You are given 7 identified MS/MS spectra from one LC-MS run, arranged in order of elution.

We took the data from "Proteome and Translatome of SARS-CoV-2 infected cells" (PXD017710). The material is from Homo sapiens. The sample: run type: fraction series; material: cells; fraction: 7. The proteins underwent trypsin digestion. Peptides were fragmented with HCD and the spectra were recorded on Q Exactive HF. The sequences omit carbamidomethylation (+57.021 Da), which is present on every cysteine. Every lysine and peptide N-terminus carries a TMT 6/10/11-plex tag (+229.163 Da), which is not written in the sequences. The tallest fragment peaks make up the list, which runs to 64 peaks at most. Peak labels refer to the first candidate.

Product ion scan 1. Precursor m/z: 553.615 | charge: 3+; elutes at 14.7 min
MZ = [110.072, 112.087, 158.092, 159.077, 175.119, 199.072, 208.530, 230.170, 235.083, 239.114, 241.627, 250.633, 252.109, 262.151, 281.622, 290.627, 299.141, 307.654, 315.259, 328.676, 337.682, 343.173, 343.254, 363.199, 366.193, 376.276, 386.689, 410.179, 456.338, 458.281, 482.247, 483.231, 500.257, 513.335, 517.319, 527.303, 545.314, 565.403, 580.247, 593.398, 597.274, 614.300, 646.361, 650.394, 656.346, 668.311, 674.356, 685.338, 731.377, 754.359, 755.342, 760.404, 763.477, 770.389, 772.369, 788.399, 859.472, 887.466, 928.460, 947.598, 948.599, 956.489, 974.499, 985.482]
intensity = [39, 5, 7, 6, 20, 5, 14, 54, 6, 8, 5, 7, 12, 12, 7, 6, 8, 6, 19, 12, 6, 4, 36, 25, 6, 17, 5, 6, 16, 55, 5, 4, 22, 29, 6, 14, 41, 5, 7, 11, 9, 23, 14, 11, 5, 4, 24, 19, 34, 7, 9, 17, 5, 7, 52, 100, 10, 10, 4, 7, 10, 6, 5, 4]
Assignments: 175.119 (y1 +R), 262.151 (y2 +S), 363.199 (y3 +T), 500.257 (y4 +H), 250.633 (y4²⁺), 614.300 (y5 +N), 307.654 (y5²⁺), 685.338 (y6 +A), 343.173 (y6²⁺), 772.369 (y7 +S), 386.689 (y7²⁺), 928.460 (y9 +GV), 985.482 (y10 +G), 343.254 (b1 +I), 458.281 (b2 +D), 545.314 (b3 +S), 674.356 (b4 +E), 731.377 (b5 +G), 788.399 (b6 +G), 887.466 (b7 +V), 974.499 (b8 +S), 158.092 (y1-NH3), 482.247 (y4-H2O), 483.231 (y4-NH3), 241.627 (y4-H2O²⁺), 597.274 (y5-NH3), 299.141 (y5-NH3²⁺), 668.311 (y6-NH3), 754.359 (y7-H2O), 755.342 (y7-NH3), 527.303 (b3-H2O), 656.346 (b4-H2O), 770.389 (b6-H2O), 956.489 (b8-H2O), 315.259 (a1), 517.319 (a3), 646.361 (a4), 760.404 (a6), 859.472 (a7), 159.077 (internal SA), 239.114 (internal HT), 252.109 (internal NH), 410.179 (internal SANH), 110.072 (imm(H)), 112.087 (imm(R-NH3)), 230.170 (whole tag)
Putative IDs:
1) IDSEGGVSANHTSR, high
Modifications: only the fixed ones
Chemical formula: C64[13C]4H112N21[15N]O26
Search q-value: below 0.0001
Measured neutral mass: 1657.823 Da

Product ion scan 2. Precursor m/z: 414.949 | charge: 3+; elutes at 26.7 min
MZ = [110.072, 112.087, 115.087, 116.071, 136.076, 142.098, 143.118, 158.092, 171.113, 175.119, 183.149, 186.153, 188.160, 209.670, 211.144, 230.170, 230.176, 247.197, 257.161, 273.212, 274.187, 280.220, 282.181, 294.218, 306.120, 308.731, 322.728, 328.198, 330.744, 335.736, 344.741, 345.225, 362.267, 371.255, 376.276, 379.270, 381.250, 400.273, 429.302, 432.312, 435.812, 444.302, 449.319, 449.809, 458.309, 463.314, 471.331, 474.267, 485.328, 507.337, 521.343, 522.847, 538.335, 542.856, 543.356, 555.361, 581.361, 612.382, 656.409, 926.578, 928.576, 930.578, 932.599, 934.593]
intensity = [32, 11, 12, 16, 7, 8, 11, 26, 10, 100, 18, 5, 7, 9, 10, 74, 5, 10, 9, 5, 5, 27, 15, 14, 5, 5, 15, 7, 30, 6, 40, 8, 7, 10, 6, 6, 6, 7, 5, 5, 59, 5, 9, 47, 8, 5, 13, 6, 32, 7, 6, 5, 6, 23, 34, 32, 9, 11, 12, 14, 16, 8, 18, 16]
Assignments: 175.119 (y1 +R), 274.187 (y2 +V), 345.225 (y3 +A), 458.309 (y4 +I), 555.361 (y5 +P), 656.409 (y6 +T), 294.218 (b1²⁺ +K), 344.741 (b2²⁺ +T), 449.809 (b4²⁺ +PI), 485.328 (b5²⁺ +A), 158.092 (y1-NH3), 257.161 (y2-NH3), 328.198 (y3-NH3), 538.335 (y5-NH3), 335.736 (b2-H2O²⁺), 282.181 (internal PIA), 381.250 (internal PIAV), 112.087 (imm(R-NH3)), 230.170 (whole tag)
Putative IDs:
1) KTPIAVR, high
Modifications: only the fixed ones
Chemical formula: C51[13C]8H105N13[15N]2O13
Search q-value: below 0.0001
Measured neutral mass: 1241.825 Da

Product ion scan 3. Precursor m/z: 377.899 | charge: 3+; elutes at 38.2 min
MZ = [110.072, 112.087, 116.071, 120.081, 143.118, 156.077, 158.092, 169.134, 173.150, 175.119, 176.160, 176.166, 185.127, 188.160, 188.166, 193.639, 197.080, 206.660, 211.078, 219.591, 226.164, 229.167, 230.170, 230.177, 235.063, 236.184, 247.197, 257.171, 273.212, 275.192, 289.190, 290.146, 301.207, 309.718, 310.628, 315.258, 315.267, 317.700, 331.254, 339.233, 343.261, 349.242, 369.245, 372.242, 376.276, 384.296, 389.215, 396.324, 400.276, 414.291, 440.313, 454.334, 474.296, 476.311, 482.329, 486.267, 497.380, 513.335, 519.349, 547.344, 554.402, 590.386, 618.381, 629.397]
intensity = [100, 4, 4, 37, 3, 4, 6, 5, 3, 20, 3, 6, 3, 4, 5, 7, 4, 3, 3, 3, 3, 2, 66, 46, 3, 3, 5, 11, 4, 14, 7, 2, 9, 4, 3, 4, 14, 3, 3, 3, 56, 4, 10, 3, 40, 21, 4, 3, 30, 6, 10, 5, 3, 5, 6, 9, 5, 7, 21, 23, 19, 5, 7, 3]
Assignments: 175.119 (y1 +R), 290.146 (y2 +D), 389.215 (y3 +V), 486.267 (y4 +P), 193.639 (b1²⁺ +R), 372.242 (b4²⁺ +LFP), 158.092 (y1-NH3), 482.329 (b2-NH3), 629.397 (b3-NH3), 112.087 (imm(R-NH3)), 120.081 (imm(F)), 230.170 (whole tag)
Putative IDs:
1) RLFPVDR, fairly high
Modifications: only the fixed ones
Chemical formula: C49[13C]4H87N14[15N]O12
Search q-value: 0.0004
Measured neutral mass: 1130.675 Da

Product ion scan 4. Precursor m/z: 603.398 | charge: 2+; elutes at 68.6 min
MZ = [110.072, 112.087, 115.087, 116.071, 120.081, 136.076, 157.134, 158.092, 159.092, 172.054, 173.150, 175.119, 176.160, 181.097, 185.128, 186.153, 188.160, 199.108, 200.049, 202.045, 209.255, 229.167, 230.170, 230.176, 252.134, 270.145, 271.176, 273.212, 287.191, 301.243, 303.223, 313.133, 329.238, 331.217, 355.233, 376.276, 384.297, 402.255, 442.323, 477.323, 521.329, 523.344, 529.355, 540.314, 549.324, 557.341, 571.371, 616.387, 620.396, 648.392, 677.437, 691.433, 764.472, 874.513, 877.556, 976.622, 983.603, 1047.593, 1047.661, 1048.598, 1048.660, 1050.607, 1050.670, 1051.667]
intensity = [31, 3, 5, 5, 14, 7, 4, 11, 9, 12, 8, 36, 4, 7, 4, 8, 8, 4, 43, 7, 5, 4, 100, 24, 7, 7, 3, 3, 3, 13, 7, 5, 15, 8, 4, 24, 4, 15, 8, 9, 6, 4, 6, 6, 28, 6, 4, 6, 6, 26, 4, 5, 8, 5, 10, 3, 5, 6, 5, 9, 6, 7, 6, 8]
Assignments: 376.276 (y1 +K), 477.323 (y2 +T), 677.437 (y4 +SL), 764.472 (y5 +S), 877.556 (y6 +L), 329.238 (b1 +V), 442.323 (b2 +L), 529.355 (b3 +S), 616.387 (b4 +S), 301.243 (a1), 230.170 (whole tag)
Putative IDs:
1) VLSSLTK, high
Modifications: only the fixed ones
Chemical formula: C49[13C]8H102N10[15N]2O15
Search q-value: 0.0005
Measured neutral mass: 1204.781 Da
Likely interfering peptide: TAFVPTALR, 2+, precursor 602.87. Ions: 175.119 (y1), 402.255 (b2), 549.324 (b3), 557.341 (y5), 648.392 (b4), 874.513 (y8)

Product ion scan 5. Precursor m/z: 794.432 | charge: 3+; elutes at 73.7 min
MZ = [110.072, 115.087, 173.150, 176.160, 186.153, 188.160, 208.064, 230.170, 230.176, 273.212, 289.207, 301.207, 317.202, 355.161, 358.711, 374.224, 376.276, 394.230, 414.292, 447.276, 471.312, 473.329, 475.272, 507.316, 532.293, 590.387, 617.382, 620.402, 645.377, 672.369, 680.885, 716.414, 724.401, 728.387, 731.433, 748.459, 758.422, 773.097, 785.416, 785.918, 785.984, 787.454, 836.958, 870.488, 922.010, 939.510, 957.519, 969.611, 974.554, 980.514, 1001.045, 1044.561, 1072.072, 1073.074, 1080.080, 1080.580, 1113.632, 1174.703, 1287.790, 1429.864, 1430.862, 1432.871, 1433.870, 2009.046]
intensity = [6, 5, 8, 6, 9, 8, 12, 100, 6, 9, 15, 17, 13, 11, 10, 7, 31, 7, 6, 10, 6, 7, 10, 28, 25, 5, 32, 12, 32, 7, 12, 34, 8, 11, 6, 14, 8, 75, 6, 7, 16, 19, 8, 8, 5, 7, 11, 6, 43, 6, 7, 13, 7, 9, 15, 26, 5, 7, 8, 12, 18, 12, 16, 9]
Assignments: 376.276 (y1 +K), 507.316 (y2 +M), 620.402 (y3 +I), 748.459 (y4 +Q), 974.554 (y6 +PE), 680.885 (y9²⁺ +VMR), 724.401 (y10²⁺ +S), 317.202 (b1 +S), 374.224 (b2 +G), 475.272 (b3 +T), 532.293 (b4 +G), 645.377 (b5 +I), 716.414 (b6 +A), 787.454 (b7 +A), 731.433 (y4-NH3), 1113.632 (y7-NH3), 672.369 (y9-NH3²⁺), 870.488 (b8-CH4SO), 957.519 (b9-CH4SO), 289.207 (a1), 447.276 (a3), 617.382 (a5), 773.097 (prec-CH4SO³⁺), 355.161 (internal PEQ), 230.170 (whole tag)
Putative IDs:
1) SGTGIAAM(+15.99)SVMRPEQIMK, high
Modifications: oxidation on M8
Chemical formula: C95[13C]8H179N25[15N]2O30S3
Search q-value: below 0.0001
Measured neutral mass: 2380.274 Da

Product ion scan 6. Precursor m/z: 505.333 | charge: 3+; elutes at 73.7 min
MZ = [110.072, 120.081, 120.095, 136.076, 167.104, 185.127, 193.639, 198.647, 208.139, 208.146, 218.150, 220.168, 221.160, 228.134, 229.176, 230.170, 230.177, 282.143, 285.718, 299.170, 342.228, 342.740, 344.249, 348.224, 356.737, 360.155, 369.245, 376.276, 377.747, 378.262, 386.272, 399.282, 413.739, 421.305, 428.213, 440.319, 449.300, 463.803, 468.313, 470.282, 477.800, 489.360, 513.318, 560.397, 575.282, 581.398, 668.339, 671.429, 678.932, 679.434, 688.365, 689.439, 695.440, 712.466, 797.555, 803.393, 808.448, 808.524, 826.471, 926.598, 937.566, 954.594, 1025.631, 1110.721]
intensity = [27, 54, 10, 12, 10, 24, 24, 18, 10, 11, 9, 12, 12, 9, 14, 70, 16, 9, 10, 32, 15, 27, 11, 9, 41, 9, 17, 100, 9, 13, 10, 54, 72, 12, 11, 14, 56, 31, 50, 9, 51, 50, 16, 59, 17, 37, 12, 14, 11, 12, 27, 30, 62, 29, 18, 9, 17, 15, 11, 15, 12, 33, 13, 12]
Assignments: 376.276 (y1 +K), 489.360 (y2 +L), 560.397 (y3 +A), 689.439 (y4 +E), 386.272 (b1 +R), 193.639 (b1²⁺), 712.466 (b4 +VLN), 356.737 (b4²⁺), 954.594 (b6 +LE), 477.800 (b6²⁺), 1025.631 (b7 +A), 513.318 (b7²⁺), 671.429 (y4-H2O), 468.313 (b2-NH3), 581.398 (b3-NH3), 695.440 (b4-NH3), 348.224 (b4-NH3²⁺), 808.524 (b5-NH3), 937.566 (b6-NH3), 926.598 (a6), 185.127 (internal AL), 228.134 (internal LN), 428.213 (internal NLEA), 230.170 (whole tag)
Putative IDs:
1) RVLNLEALK, high
Modifications: only the fixed ones
Chemical formula: C63[13C]8H126N16[15N]2O17
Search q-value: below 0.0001
Measured neutral mass: 1512.977 Da

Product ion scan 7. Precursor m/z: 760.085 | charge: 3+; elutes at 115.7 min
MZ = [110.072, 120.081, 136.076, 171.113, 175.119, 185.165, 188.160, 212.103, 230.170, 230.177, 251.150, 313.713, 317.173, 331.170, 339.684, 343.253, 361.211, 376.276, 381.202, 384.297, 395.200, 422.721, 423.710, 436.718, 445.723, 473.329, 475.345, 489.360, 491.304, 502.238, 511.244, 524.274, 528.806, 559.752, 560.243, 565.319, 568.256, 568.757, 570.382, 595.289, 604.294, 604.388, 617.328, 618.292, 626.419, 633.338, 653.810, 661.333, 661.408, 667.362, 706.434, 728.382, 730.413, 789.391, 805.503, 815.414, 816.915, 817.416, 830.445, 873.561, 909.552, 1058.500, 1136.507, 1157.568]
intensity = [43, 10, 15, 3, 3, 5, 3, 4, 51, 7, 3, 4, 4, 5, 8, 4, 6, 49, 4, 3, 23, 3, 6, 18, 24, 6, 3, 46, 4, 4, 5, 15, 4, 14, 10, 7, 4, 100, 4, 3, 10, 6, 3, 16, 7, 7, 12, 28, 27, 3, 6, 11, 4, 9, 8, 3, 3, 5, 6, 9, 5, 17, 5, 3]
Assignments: 376.276 (y1 +K), 489.360 (y2 +L), 604.388 (y3 +D), 661.408 (y4 +G), 873.561 (y6 +LV), 361.211 (b1 +M), 524.274 (b2 +Y), 661.333 (b3 +H), 331.170 (b3²⁺), 789.391 (b4 +Q), 395.200 (b4²⁺), 445.723 (b5²⁺ +T), 511.244 (b6²⁺ +M), 1136.507 (b7 +D), 568.757 (b7²⁺), 618.292 (b8²⁺ +V), 653.810 (b9²⁺ +A), 436.718 (b5-H2O²⁺), 502.238 (b6-H2O²⁺), 559.752 (b7-H2O²⁺), 560.243 (b7-NH3²⁺), 633.338 (a3), 171.113 (internal VA), 110.072 (imm(H)), 136.076 (imm(Y)), 230.170 (whole tag)
Putative IDs:
1) MYHQTMDVAVLVGDLK, high
Modifications: only the fixed ones
Chemical formula: C96[13C]8H170N22[15N]2O28S2
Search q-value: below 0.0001
Measured neutral mass: 2277.233 Da